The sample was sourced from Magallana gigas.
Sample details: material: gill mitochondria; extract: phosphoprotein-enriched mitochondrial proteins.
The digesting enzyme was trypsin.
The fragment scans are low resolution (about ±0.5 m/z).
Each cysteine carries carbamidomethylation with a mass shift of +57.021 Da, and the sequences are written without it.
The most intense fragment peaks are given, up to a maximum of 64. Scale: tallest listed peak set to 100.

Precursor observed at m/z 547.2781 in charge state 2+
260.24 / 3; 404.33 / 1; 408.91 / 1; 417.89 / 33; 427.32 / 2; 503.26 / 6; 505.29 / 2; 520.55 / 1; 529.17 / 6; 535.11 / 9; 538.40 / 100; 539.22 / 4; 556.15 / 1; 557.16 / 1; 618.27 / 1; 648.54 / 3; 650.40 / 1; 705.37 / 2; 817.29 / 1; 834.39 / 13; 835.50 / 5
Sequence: QMPSFGWLK, very strong
Modifications: none
Precursor mass error: -0.9 ppm
Cleavages seen: 3 of 8
Neutral mass: 1092.542 Da
Residues the ladder does not order: Q1-M2, P3-F5, W7-K9
Ions assigned: 417.89 = y7++ | 503.26 = y4+ | 538.40 = p-H2O++ | 648.54 = b6+ | 834.39 = y7+ or b7+